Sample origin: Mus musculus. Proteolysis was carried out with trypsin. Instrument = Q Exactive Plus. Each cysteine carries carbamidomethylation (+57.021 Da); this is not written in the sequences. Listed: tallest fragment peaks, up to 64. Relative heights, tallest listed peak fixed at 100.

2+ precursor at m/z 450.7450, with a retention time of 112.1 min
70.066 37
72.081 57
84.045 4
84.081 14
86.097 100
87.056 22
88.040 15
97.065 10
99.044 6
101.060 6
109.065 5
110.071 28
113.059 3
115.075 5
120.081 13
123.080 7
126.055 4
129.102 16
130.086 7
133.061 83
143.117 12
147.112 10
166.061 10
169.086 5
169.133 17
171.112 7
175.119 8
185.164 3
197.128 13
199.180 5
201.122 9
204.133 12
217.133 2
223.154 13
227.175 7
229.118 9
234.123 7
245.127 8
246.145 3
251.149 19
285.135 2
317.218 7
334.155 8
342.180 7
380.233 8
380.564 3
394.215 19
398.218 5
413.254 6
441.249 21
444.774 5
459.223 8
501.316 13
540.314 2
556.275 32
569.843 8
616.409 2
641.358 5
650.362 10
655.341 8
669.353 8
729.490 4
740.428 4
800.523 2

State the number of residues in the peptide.
Residues: 8.

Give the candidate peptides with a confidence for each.
VPPFVDLN [very likely]

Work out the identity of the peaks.
m/z 86.097: L/I immonium
m/z 133.061: y1
m/z 72.081: V immonium
m/z 70.066: P immonium
m/z 556.275: internal PPFVD
m/z 87.056: N immonium
m/z 441.249: b4
m/z 169.133: a2
m/z 88.040: D immonium
m/z 120.081: F immonium
m/z 197.128: b2
m/z 229.118: y2-17
m/z 655.341: b6
m/z 459.223: internal PFVD
m/z 245.127: internal PF
m/z 342.180: internal PPF
m/z 413.254: a4
m/z 246.145: y2
m/z 217.133: internal PF-28
m/z 540.314: b5